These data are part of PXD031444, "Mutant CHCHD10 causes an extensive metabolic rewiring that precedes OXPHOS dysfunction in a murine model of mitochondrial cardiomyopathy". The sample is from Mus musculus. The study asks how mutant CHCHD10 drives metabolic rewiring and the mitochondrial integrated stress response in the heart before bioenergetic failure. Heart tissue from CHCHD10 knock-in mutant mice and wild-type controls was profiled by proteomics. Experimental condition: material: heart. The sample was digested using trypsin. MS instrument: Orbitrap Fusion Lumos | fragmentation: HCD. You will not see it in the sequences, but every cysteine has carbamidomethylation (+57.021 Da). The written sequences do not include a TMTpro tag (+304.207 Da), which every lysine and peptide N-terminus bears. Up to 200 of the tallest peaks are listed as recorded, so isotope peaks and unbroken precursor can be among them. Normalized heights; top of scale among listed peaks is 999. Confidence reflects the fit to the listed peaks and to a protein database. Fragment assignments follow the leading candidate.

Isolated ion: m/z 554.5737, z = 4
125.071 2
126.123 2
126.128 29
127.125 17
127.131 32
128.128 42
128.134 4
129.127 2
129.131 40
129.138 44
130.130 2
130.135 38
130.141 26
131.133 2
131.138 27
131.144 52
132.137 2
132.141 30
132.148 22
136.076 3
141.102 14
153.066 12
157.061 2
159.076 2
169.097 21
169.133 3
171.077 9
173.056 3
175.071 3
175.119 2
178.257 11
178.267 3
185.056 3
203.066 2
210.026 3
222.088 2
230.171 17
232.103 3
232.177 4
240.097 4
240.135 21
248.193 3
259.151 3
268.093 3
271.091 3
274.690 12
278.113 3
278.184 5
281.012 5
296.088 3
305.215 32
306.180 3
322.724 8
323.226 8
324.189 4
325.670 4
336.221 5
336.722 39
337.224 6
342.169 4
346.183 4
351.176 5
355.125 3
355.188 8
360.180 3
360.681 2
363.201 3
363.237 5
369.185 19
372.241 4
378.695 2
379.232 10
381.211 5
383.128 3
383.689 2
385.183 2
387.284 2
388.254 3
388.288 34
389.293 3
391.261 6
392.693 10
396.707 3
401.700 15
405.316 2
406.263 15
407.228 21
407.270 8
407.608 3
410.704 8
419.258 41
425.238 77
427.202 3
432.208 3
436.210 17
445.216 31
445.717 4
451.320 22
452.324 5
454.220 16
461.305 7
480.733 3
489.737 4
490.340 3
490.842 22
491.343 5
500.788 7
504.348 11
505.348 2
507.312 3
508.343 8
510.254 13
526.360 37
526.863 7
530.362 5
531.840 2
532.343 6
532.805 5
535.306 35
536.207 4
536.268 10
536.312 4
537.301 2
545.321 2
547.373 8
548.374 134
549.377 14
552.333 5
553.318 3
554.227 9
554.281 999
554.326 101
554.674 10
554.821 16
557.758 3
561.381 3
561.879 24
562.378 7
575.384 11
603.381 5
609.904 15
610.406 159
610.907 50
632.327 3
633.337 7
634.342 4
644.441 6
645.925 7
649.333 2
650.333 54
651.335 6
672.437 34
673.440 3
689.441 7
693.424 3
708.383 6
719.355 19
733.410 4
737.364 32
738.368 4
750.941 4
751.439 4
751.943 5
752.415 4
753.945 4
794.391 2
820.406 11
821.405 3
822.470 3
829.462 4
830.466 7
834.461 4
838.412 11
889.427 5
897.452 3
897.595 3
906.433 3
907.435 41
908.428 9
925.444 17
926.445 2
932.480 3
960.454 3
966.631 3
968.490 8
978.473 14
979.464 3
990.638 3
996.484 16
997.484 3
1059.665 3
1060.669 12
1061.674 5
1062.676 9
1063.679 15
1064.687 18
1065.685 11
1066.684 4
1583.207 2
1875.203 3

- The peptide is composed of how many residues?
  Residue count: 13.

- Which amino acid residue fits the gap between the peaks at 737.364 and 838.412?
  A residue mass of 101.048, that of threonine (T), matches the observed gap of 101.048.

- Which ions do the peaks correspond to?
  451.320 y1, 548.374 y2, 274.690 y2(2+), 490.842 y3(2+), 526.360 y4(2+), 561.879 y5(2+), 610.406 y6(2+), 645.925 y7(2+), 689.441 y8(2+), 406.263 b1, 535.306 b2, 650.333 b3, 737.364 b4, 838.412 b5, 925.444 b6, 996.484 b7, 834.461 b11(2+), 530.362 y2-H2O, 632.327 b3-H2O, 719.355 b4-H2O, 820.406 b5-H2O, 907.435 b6-H2O, 978.473 b7-H2O, 979.464 b7-NH3, 507.312 a2, 897.452 a6, 968.490 a7, 141.102 internal AP-CO, 159.076 internal SA, 169.097 internal AP, 175.071 internal N[Deamidated]S-CO, 185.056 internal N[Deamidated]S-H2O, 203.066 internal N[Deamidated]S, 240.135 internal APA, 504.348 internal AK, 575.384 internal AAK, 672.437 internal PAAK, 305.215 tag ion, 126.123 reporter, 126.128 reporter, 127.125 reporter, 127.131 reporter, 128.128 reporter, 128.134 reporter, 129.127 reporter, 129.131 reporter, 129.138 reporter, 130.130 reporter, 130.135 reporter, 130.141 reporter, 131.133 reporter, 131.138 reporter, 131.144 reporter, 132.137 reporter, 132.141 reporter, 132.148 reporter, 452.324 y1+i, 491.343 y3(2+)+i, 505.348 internal AK+i, 526.863 y4(2+)+i, 536.312 b2+i, 549.377 y2+i, 562.378 y5(2+)+i, 610.907 y6(2+)+i, 651.335 b3+i, 673.440 internal PAAK+i, 738.368 b4+i, 821.405 b5-H2O+i, 926.445 b6+i, 997.484 b7+i

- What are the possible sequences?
  TEN[Deamidated]STSAPAAKPK, high

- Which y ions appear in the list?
  y1, y2, y3, y4, y5, y6, y7 and y8.